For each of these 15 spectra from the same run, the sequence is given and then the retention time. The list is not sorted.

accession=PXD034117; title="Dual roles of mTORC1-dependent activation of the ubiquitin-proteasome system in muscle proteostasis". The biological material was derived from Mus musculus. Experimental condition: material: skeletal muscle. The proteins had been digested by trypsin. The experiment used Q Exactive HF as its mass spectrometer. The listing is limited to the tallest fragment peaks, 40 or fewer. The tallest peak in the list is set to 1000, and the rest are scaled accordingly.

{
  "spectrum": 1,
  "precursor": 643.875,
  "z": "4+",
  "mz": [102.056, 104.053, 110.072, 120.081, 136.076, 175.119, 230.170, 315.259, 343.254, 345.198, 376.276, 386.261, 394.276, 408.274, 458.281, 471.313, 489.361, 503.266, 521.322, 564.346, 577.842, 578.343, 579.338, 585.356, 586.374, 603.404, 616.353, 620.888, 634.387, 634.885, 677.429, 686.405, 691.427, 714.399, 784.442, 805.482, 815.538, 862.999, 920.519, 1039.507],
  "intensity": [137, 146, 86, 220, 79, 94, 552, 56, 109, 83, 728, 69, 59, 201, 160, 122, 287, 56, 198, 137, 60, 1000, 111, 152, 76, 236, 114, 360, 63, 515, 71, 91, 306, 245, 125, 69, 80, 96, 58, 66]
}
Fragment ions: [(578.343, "b6++"), (376.276, "y1"), (230.170, "cleaved tag"), (634.885, "b7++"), (691.427, "b8++"), (489.361, "y2"), (603.404, "y3"), (408.274, "b3++"), (521.322, "b5++"), (458.281, "b2"), (104.053, "M immonium"), (102.056, "E immonium"), (862.999, "b11++"), (345.198, "b1"), (815.538, "b3"), (586.374, "y3-NH3"), (805.482, "b10++")]
Matches:
  (tmt)-DLK(tmt)PENILLDDNMNIK(tmt)	0.99
Retention time: 73.8 min

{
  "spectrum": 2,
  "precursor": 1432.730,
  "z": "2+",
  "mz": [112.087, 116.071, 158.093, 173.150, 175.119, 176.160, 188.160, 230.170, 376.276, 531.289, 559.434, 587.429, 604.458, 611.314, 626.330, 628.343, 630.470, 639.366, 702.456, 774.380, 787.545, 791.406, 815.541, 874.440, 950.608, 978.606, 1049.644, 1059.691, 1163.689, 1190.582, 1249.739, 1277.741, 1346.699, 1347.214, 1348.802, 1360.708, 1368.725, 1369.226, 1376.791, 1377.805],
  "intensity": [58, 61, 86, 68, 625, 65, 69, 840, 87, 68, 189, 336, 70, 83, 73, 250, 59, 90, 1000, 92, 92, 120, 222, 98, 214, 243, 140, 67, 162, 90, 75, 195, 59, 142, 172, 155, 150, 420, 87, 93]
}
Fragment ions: [(702.456, "b2"), (230.170, "cleaved tag"), (175.119, "y1"), (587.429, "b1"), (628.343, "y6"), (978.606, "b4"), (815.541, "b3"), (950.608, "a4"), (559.434, "a1"), (1348.802, "a8"), (1163.689, "b6"), (1049.644, "b5"), (791.406, "y7"), (874.440, "y8-CH4SO"), (1377.805, "b8 M+1"), (787.545, "a3"), (774.380, "y7-NH3"), (1190.582, "y12-CH4SO"), (1376.791, "b8"), (158.093, "y1-NH3"), (611.314, "y6-NH3"), (531.289, "y5"), (112.087, "R-NH3 immonium")]
Matches:
  (tmt)-K(tmt)DLYANNVM(ox)SGGTTM(ox)YPGIADR	0.99
Retention time: 38.6 min

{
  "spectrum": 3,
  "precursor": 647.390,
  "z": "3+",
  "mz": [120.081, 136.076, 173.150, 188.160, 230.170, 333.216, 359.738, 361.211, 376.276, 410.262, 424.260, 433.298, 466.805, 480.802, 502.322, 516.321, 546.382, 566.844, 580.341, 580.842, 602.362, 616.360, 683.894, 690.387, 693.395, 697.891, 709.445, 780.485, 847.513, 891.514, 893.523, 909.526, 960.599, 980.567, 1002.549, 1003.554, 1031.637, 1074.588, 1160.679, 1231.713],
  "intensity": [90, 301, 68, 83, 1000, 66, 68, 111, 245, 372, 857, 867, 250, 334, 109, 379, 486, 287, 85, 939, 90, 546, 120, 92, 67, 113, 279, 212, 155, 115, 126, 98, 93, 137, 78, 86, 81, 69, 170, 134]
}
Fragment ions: [(230.170, "cleaved tag"), (580.842, "b6++"), (433.298, "y2"), (424.260, "b3++"), (616.360, "b7++"), (546.382, "y3"), (516.321, "b5++"), (480.802, "b4++"), (136.076, "Y immonium"), (709.445, "y4"), (376.276, "y1"), (780.485, "y5"), (1160.679, "b6"), (847.513, "b3"), (980.567, "y7"), (1231.713, "b7"), (891.514, "y6-H2O"), (697.891, "b8++"), (361.211, "b1"), (909.526, "y6"), (960.599, "b4"), (1031.637, "b5"), (359.738, "b2++"), (333.216, "a1")]
Matches:
  (tmt)-MK(tmt)EIAEAYLGK(tmt)	0.99
Retention time: 62.8 min

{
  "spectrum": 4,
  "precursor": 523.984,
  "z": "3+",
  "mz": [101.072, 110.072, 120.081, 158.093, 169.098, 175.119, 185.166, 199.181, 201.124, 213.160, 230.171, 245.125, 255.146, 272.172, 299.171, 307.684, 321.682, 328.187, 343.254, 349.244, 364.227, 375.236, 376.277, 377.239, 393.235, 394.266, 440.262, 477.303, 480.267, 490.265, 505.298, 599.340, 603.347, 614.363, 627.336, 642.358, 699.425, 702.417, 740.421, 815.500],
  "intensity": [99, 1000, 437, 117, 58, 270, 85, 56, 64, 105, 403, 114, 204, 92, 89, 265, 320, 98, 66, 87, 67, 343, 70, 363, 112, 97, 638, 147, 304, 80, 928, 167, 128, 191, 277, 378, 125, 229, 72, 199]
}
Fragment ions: [(110.072, "H immonium"), (505.298, "b2"), (120.081, "F immonium"), (230.171, "cleaved tag"), (642.358, "b3"), (377.239, "b1"), (375.236, "y3"), (321.682, "b3++"), (175.119, "y1"), (702.417, "y6"), (815.500, "y7"), (614.363, "a3"), (477.303, "a2"), (603.347, "y5"), (158.093, "y1-NH3"), (245.125, "y2-NH3"), (213.160, "internal IV"), (101.072, "Q immonium"), (328.187, "internal VLD"), (349.244, "a1"), (185.166, "internal IV-CO"), (490.265, "y4"), (201.124, "internal LS")]
Matches:
  (tmt)-FQHLIVLDLSR	0.99
Retention time: 73.5 min

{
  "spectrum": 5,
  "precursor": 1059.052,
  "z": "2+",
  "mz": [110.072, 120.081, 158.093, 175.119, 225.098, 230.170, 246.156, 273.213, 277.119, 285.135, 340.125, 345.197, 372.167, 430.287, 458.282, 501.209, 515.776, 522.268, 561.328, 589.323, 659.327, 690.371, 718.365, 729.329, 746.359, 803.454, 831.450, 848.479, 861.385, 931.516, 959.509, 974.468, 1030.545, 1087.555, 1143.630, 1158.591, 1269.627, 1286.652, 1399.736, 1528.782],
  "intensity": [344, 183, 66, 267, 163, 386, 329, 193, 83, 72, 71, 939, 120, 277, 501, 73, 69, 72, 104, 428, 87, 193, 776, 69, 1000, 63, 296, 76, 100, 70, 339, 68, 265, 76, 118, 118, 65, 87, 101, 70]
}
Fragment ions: [(746.359, "y6"), (345.197, "b1"), (718.365, "b4"), (458.282, "b2"), (589.323, "b3"), (230.170, "cleaved tag"), (110.072, "H immonium"), (959.509, "b6"), (246.156, "y2"), (831.450, "b5"), (430.287, "a2"), (175.119, "y1"), (1030.545, "b7"), (690.371, "a4"), (120.081, "F immonium"), (225.098, "internal SH"), (372.167, "internal SHF"), (1143.630, "b8"), (1158.591, "y10"), (561.328, "a3"), (1399.736, "y12"), (861.385, "y7"), (1286.652, "y11"), (659.327, "y5"), (277.119, "internal FE"), (1087.555, "y9"), (501.209, "internal SHFE"), (522.268, "y4"), (285.135, "internal HF"), (340.125, "internal DSH"), (1528.782, "y13"), (931.516, "a6"), (729.329, "y6-NH3"), (974.468, "y8"), (158.093, "y1-NH3"), (1269.627, "y11-NH3"), (803.454, "a5")]
Matches:
  (tmt)-DLMELQALIDSHFEAR	0.99
Retention time: 90.1 min

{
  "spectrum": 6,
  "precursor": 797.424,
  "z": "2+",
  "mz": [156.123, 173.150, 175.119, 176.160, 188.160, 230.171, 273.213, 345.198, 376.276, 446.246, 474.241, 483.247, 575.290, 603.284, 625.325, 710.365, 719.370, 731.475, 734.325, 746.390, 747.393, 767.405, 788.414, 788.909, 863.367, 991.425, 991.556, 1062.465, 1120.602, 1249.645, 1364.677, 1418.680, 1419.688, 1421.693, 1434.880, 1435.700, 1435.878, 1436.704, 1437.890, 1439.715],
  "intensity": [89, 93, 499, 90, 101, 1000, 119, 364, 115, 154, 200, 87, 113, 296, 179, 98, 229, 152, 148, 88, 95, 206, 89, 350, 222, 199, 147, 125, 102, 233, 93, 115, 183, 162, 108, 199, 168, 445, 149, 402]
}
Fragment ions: [(230.171, "cleaved tag"), (175.119, "y1"), (345.198, "b1"), (788.909, "precursor-NH3++"), (603.284, "b3"), (1249.645, "y8"), (863.367, "b5"), (474.241, "b2"), (991.425, "b6"), (625.325, "y8++"), (446.246, "a2"), (731.475, "y4"), (734.325, "b4"), (991.556, "y6"), (1062.465, "b7"), (575.290, "a3"), (1120.602, "y7"), (710.365, "b8++"), (788.414, "precursor-H2O++")]
Matches:
  (tmt)-DEEMEQAK(tmt)R	0.99
Retention time: 23.3 min

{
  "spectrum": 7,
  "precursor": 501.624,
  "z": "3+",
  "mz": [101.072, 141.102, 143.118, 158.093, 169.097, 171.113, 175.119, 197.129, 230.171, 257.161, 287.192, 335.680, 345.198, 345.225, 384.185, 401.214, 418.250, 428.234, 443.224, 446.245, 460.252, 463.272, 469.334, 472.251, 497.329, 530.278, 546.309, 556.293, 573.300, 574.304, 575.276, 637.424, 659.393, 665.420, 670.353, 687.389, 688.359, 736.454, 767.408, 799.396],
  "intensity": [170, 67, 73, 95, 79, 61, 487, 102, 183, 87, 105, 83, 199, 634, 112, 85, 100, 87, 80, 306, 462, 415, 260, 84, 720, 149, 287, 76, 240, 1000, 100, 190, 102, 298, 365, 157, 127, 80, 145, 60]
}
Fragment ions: [(497.329, "b3"), (175.119, "y1"), (670.353, "y6"), (665.420, "b5"), (469.334, "a3"), (573.300, "y5"), (637.424, "a5"), (230.171, "cleaved tag"), (767.408, "y7"), (384.185, "y3-NH3"), (287.192, "b1"), (158.093, "y1-NH3"), (401.214, "y3"), (472.251, "y4"), (335.680, "y6++"), (736.454, "b6"), (169.097, "internal PA"), (141.102, "internal PA-CO")]
Matches:
  (tmt)-GPLPAAPPTAPER	0.99
Retention time: 43.0 min

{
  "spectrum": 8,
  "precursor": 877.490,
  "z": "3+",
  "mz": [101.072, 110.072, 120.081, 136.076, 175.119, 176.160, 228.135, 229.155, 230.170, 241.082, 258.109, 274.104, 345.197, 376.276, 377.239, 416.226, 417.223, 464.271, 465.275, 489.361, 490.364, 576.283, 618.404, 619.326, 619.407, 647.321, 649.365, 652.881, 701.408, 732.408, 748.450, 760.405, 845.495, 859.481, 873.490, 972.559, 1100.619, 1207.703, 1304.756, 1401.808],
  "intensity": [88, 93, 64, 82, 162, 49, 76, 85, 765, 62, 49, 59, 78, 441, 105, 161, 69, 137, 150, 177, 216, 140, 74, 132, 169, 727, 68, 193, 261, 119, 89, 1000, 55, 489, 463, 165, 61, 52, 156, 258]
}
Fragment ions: [(760.405, "b6"), (230.170, "cleaved tag"), (647.321, "b5"), (873.490, "b7"), (701.408, "y11++"), (1401.808, "y11"), (652.881, "y10++"), (972.559, "b8"), (175.119, "y1"), (416.226, "y4"), (1304.756, "y10"), (576.283, "b4"), (619.326, "a5"), (732.408, "a6"), (101.072, "Q immonium"), (345.197, "b1"), (228.135, "internal VQ"), (120.081, "F immonium"), (1100.619, "b9"), (845.495, "a7"), (1207.703, "y9"), (258.109, "internal QE")]
Matches:
  (tmt)-DSSGALIVQEPPSFVTK(tmt)PGSR	0.99
Retention time: 60.4 min

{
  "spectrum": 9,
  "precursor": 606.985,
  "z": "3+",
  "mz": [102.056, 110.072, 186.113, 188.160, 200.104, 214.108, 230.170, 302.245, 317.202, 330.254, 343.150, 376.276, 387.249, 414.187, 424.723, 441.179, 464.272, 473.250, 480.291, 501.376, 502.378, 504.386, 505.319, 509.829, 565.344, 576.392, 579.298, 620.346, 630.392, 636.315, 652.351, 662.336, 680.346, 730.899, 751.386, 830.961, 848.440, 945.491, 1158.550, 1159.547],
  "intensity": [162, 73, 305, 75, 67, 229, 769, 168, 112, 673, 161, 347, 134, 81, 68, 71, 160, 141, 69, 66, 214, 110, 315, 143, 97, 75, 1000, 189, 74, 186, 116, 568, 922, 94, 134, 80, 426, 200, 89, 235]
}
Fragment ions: [(579.298, "b3"), (680.346, "b4"), (230.170, "cleaved tag"), (662.336, "b4-H2O"), (848.440, "y5"), (376.276, "y1"), (505.319, "y2"), (945.491, "y6"), (620.346, "y3"), (102.056, "E immonium"), (464.272, "b2"), (473.250, "y6++"), (751.386, "y4"), (652.351, "a4"), (317.202, "b1"), (441.179, "internal PPMD"), (424.723, "y5++")]
Matches:
  (tmt)-SFDTPPPPMDEK(tmt)	0.99
Retention time: 48.1 min

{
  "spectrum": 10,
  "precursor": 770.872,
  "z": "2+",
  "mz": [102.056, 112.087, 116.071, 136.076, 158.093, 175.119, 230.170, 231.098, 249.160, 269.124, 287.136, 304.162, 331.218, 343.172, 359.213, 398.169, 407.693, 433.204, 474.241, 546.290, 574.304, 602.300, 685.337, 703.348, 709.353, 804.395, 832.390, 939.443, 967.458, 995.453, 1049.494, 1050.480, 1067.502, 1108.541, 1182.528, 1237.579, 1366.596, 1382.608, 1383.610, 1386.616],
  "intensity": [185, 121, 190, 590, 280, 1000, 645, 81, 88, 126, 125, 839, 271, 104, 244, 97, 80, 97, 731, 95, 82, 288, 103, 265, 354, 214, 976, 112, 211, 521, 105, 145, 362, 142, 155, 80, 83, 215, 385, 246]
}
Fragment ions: [(175.119, "y1"), (832.390, "b5"), (304.162, "y2"), (474.241, "b2"), (230.170, "cleaved tag"), (136.076, "Y immonium"), (995.453, "b6"), (1067.502, "y8"), (709.353, "y5"), (602.300, "b3"), (158.093, "y1-NH3"), (331.218, "a1"), (703.348, "b4"), (359.213, "b1"), (804.395, "a5"), (967.458, "a6"), (102.056, "E immonium"), (1182.528, "y9"), (1050.480, "y8-NH3"), (1108.541, "b7"), (287.136, "y2-NH3"), (112.087, "R-NH3 immonium"), (939.443, "y7"), (1049.494, "y8-H2O"), (685.337, "b4-H2O"), (433.204, "y3"), (546.290, "y4"), (574.304, "a3"), (231.098, "internal TE"), (1237.579, "b8")]
Matches:
  (tmt)-EDQTEYLEER	0.99
Retention time: 30.5 min

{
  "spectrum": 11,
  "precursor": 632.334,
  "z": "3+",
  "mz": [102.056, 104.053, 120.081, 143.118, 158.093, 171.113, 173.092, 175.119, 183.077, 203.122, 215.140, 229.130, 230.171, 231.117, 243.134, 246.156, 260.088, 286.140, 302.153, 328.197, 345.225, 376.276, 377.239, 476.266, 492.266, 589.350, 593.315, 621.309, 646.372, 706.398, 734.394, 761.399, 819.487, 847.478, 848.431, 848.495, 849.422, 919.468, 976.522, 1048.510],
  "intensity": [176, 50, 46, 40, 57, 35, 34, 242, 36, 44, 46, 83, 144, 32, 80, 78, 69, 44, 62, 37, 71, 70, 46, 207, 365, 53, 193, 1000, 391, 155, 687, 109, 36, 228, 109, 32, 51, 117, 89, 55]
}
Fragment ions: [(621.309, "b3"), (734.394, "b4"), (646.372, "y6"), (492.266, "b2"), (175.119, "y1"), (847.478, "b5"), (476.266, "y4"), (593.315, "a3"), (102.056, "E immonium"), (706.398, "a4"), (230.171, "cleaved tag"), (919.468, "y9"), (848.431, "y8"), (761.399, "y7"), (976.522, "b6"), (229.130, "y2-NH3"), (243.134, "internal EI"), (246.156, "y2"), (345.225, "y3"), (260.088, "internal SDG"), (302.153, "internal GIM"), (158.093, "y1-NH3"), (1048.510, "y10"), (589.350, "y5"), (104.053, "M immonium"), (120.081, "F immonium"), (215.140, "internal EI-CO"), (377.239, "b1"), (203.122, "internal MV-CO"), (286.140, "internal DGI"), (143.118, "internal GI-CO"), (328.197, "y3-NH3"), (819.487, "a5"), (171.113, "internal GI"), (231.117, "internal MV")]
Matches:
  (tmt)-FDEILEASDGIMVAR	0.99
Retention time: 87.4 min

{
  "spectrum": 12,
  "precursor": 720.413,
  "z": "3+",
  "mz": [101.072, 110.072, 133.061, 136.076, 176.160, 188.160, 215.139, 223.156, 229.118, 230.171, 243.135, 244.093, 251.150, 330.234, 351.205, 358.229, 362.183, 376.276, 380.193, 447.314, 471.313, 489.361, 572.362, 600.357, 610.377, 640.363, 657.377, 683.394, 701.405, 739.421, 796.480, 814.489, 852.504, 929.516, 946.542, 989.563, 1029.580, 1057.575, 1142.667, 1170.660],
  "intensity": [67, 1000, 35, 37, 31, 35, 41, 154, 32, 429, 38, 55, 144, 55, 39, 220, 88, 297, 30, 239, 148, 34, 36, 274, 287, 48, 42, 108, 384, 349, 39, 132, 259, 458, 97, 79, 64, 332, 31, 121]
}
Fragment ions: [(110.072, "H immonium"), (929.516, "b6"), (230.171, "cleaved tag"), (701.405, "b4"), (739.421, "y4"), (1057.575, "b7"), (376.276, "y1"), (610.377, "y3"), (600.357, "b3"), (852.504, "y5"), (447.314, "y2"), (358.229, "b1"), (223.156, "internal LH-CO"), (471.313, "b2"), (251.150, "internal LH"), (814.489, "b5"), (1170.660, "b8"), (683.394, "b4-H2O"), (362.183, "internal HLE-H2O"), (989.563, "y6"), (101.072, "Q immonium"), (1029.580, "a7"), (330.234, "a1"), (244.093, "internal DQ"), (215.139, "internal TI"), (796.480, "b5-H2O"), (243.135, "internal LE"), (136.076, "Y immonium"), (572.362, "a3"), (229.118, "internal ID"), (1142.667, "a8"), (380.193, "internal HLE")]
Matches:
  (tmt)-QLETIDQLHLEYAK(tmt)	0.99
Retention time: 64.8 min

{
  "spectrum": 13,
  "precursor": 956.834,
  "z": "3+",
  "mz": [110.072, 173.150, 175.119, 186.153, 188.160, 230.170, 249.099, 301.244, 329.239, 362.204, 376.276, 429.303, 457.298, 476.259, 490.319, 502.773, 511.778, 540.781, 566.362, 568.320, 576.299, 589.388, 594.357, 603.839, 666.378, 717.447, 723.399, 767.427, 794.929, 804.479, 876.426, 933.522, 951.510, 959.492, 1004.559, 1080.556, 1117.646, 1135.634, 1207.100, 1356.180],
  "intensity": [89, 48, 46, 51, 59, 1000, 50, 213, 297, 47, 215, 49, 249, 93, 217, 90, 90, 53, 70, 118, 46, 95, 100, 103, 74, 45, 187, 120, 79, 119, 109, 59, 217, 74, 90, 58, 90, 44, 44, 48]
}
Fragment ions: [(230.170, "cleaved tag"), (329.239, "b1"), (457.298, "b2"), (490.319, "y2"), (951.510, "b6"), (376.276, "y1"), (301.244, "a1"), (723.399, "b4"), (804.479, "y5"), (876.426, "b13++"), (594.357, "b3"), (589.388, "y3"), (476.259, "b6++"), (1004.559, "y7"), (1117.646, "y8"), (110.072, "H immonium"), (794.929, "y12++"), (959.492, "y15++"), (566.362, "a3"), (933.522, "y6"), (1080.556, "b7"), (540.781, "b7++"), (429.303, "a2"), (362.204, "b4++"), (576.299, "b8++"), (717.447, "y4")]
Matches:
  (tmt)-VQHELDEAEERADIAESQVNK(tmt)	0.99
Retention time: 52.0 min

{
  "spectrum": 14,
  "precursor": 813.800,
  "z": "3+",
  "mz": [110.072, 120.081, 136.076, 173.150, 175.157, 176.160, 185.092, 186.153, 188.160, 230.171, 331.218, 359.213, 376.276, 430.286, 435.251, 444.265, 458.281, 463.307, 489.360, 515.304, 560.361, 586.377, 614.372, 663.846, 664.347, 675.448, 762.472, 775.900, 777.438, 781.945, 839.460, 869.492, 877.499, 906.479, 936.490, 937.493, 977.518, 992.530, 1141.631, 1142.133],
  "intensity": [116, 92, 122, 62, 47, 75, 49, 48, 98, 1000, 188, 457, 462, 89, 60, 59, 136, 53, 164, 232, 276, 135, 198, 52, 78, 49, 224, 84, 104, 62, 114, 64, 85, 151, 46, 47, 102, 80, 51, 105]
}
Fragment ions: [(230.171, "cleaved tag"), (376.276, "y1"), (359.213, "b1"), (515.304, "b3"), (762.472, "y4"), (614.372, "b4"), (331.218, "a1"), (489.360, "y2"), (906.479, "b6"), (458.281, "b2"), (586.377, "a4"), (136.076, "Y immonium"), (839.460, "b11++"), (777.438, "b5"), (977.518, "b7"), (430.286, "a2"), (877.499, "y5"), (992.530, "y6"), (781.945, "b10++")]
Matches:
  (tmt)-EVGVYEALK(tmt)DDSWLK(tmt)	0.99
Retention time: 81.2 min

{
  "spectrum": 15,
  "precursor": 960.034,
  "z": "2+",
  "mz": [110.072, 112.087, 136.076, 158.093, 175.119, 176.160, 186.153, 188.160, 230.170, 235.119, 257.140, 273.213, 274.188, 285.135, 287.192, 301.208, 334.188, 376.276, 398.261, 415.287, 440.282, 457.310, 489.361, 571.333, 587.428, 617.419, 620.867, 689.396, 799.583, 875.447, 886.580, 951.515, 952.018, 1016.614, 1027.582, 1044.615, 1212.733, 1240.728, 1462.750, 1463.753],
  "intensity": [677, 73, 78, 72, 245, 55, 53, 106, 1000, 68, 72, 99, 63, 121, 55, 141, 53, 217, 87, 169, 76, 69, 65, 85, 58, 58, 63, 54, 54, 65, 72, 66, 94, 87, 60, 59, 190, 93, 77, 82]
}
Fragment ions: [(230.170, "cleaved tag"), (110.072, "H immonium"), (175.119, "y1"), (1212.733, "a9"), (301.208, "b1"), (285.135, "internal HF"), (273.213, "a1"), (952.018, "precursor-NH3++ M+1"), (1240.728, "b9"), (1016.614, "a7"), (571.333, "b8++"), (1463.753, "y12 M+1"), (136.076, "Y immonium"), (1462.750, "y12"), (440.282, "b2-NH3"), (112.087, "R-NH3 immonium"), (158.093, "y1-NH3"), (257.140, "internal HF-CO"), (457.310, "b2"), (951.515, "precursor-NH3++"), (875.447, "y7"), (620.867, "b9++"), (1027.582, "b7-NH3"), (1044.615, "b7"), (689.396, "b10++"), (334.188, "internal PVH")]
Matches:
  (tmt)-ARPEFTLPVHFYGR	0.99
Retention time: 55.1 min